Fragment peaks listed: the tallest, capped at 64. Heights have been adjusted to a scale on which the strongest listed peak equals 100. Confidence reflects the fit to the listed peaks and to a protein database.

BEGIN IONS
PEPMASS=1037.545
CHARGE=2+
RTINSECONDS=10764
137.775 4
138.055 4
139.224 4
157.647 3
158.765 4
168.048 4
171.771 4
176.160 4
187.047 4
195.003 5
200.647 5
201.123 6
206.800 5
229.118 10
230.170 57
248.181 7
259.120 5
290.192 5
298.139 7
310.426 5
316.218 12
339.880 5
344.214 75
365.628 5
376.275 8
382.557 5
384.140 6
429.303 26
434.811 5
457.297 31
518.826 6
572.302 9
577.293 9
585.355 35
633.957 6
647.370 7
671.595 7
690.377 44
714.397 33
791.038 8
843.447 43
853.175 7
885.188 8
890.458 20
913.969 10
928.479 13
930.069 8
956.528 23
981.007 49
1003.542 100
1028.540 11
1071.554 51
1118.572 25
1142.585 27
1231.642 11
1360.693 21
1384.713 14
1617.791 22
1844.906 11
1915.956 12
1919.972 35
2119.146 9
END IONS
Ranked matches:
* (tmt)-NLQEEIDALESRVESI (0.99)
Matched intensity: 68%
Cleavages seen: 10 of 15
From protein: Prefoldin subunit 4 (PFDN4, Q9NQP4)
Organism: Homo sapiens
Measured neutral mass: 2073.075 Da
Specificity: one end was not made by the enzyme
Order taken from the database: L9-E10, S11-E14, S15-I16
Explained peaks: y2-H2O = 201.123 | int(ID) = 229.118 | cleaved tag = 230.170 | a1 = 316.218 | b1 = 344.214 | a2 = 429.303 | b2 = 457.297 | b3 = 585.355 | y6 = 690.377 | b4 = 714.397 | b5 = 843.447 | b14++ = 928.479 | b6 = 956.528 | y9 = 1003.542 | precursor-H2O++ = 1028.540 | b7 = 1071.554 | y10 = 1118.572 | b8 = 1142.585 | y11 = 1231.642 | y12 = 1360.693 | b10 = 1384.713 | y14 = 1617.791

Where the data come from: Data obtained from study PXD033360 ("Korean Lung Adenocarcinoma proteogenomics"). Sampled organism(s): Homo sapiens. Sample conditions: material: lung tissue; clinical group: never-smoker lung adenocarcinoma without EGFR or ALK alteration; extract: tryptic peptides, high-pH reversed-phase fraction, global proteome; fraction: 13. Proteins were cut into peptides with trypsin. Run on Q Exactive, fragmented with HCD.